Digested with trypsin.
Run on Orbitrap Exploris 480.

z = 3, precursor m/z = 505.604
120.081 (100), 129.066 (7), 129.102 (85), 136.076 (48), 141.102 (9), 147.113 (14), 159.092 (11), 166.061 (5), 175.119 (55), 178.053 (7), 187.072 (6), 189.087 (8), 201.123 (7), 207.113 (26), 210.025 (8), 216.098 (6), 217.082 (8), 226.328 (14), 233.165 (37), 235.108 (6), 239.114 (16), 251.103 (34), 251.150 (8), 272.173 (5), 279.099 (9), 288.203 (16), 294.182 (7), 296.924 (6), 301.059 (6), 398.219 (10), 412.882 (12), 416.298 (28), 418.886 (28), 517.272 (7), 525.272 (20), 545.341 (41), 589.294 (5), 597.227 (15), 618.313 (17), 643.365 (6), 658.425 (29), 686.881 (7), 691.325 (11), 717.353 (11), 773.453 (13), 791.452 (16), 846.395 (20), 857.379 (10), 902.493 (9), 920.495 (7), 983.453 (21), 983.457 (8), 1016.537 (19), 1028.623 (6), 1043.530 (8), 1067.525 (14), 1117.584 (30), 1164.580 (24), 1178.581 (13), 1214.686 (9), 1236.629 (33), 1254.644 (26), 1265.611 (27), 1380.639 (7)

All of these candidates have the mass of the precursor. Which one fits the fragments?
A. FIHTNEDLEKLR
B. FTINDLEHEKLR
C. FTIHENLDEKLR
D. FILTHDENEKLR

A
Matched fragment ions of the b and y series: 12 for A, 4 for B, 6 for C and 5 for D.

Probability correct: 0.99
Peaks accounted for: immonium F at 120.081, y1 at 175.119, y4 at 545.341, a2 at 233.165, y10-H2O at 1236.629, y9 at 1117.584, y5 at 658.425, y3 at 416.298, y10+++ at 418.886, y10 at 1254.644, y8 at 1016.537, internal-HT at 239.114, y2 at 288.203, y6 at 773.453, b3 at 398.219, b7 at 857.379, y7 at 902.493, internal-IH at 251.150, internal-TN at 216.098
Probable co-eluting peptide: AYLWHEEASSPAR [z=3] - b2 at 235.108, y5 at 517.272, y7 at 717.353, y8 at 846.395, y9 at 983.453